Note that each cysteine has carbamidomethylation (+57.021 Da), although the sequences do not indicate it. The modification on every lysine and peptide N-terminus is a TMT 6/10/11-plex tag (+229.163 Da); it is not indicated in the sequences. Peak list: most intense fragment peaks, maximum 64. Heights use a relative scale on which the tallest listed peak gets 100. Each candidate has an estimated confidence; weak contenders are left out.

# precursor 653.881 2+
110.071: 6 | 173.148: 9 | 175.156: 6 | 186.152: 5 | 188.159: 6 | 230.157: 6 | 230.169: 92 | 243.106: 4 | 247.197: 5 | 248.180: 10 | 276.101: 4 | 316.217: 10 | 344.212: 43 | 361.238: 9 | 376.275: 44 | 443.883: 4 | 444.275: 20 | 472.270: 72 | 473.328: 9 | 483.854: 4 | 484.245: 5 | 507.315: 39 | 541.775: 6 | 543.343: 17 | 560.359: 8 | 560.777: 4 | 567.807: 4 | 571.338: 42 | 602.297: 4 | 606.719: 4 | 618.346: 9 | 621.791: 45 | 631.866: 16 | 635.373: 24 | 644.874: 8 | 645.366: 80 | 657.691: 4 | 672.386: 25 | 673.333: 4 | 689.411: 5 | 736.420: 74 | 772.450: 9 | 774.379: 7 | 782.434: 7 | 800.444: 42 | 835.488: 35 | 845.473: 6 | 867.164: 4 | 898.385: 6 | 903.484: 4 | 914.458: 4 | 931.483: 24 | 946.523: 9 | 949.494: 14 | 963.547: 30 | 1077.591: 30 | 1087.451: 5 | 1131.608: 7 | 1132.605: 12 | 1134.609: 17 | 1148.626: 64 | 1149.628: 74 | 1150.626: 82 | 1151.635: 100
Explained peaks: 376.275 -> y(1) +K, 507.315 -> y(2) +M, 635.373 -> y(3) +Q, 736.420 -> y(4) +T, 835.488 -> y(5) +V, 963.547 -> y(6) +Q, 344.212 -> b(1) +N, 472.270 -> b(2) +Q, 571.338 -> b(3) +V, 672.386 -> b(4) +T, 800.444 -> b(5) +Q, 931.483 -> b(6) +M, 618.346 -> y(3)-NH3, 946.523 -> y(6)-NH3, 782.434 -> b(5)-H2O, 914.458 -> b(6)-NH3, 316.217 -> a(1), 444.275 -> a(2), 543.343 -> a(3), 772.450 -> a(5), 903.484 -> a(6), 644.874 -> precursor-H2O++, 645.366 -> precursor-NH3++, 230.169 -> intact tag
First choice: NQVTQMK, probability 99%
Monoisotopic mass: 1305.7481 Da
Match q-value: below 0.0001
Taxon: Felis catus

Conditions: This sample is of Felis catus origin. The sample: material: kidney cortex. The protease used was trypsin. Tandem mass spectra were obtained on Orbitrap Fusion Lumos.